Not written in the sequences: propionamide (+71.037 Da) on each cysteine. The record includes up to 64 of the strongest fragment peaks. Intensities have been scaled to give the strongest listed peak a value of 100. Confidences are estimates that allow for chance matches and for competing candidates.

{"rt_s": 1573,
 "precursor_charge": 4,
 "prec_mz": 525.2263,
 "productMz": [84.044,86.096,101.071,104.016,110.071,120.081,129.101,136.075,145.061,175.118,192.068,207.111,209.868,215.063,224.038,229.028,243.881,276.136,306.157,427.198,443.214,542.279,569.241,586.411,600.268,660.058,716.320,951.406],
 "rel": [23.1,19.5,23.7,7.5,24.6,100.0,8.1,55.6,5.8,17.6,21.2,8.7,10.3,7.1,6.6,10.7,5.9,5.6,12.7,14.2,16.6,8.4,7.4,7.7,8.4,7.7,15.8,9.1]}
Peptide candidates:
1. YGDGGSSFQSTTGHCVHMR | highly likely
Calculated monoisotopic mass: 2096.8793 Da | Mass error: -1.5 ppm | Matched intensity: 71% | Bond coverage: 8 of 18 | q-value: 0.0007 | From protein: Heterogeneous nuclear ribonucleoprotein H2 (Hnrnph2, P70333) | Neutral mass: 2096.876 Da | Residues the ladder does not order: Y1-G4, G5-Q9, S10-G13
Fragment ions: 175.118 [y1+] | 306.157 [y2+] | 443.214 [y3+] | 542.279 [y4+] | 716.320 [y5+] | 427.198 [y6++] | 600.268 [y10++] | 569.241 [y15+++] | 145.061 [internal GS] | 84.044 [immonium Q-NH3] | 101.071 [immonium Q] | 110.071 [immonium H] | 120.081 [immonium F] | 136.075 [immonium Y]

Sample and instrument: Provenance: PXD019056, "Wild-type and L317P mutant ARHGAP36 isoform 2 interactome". The sample material stems from Mus musculus. Experimental condition: strain: NIH-3T3; material: fibroblast cells; treatment: retroviral transduction of ARHGAP36-LAP; time: 24 hours after transduction; medium: DMEM with 10% calf serum; extract: LAP tandem affinity purification (anti-GFP and S-protein beads), on-bead digest. Digestion enzyme: trypsin.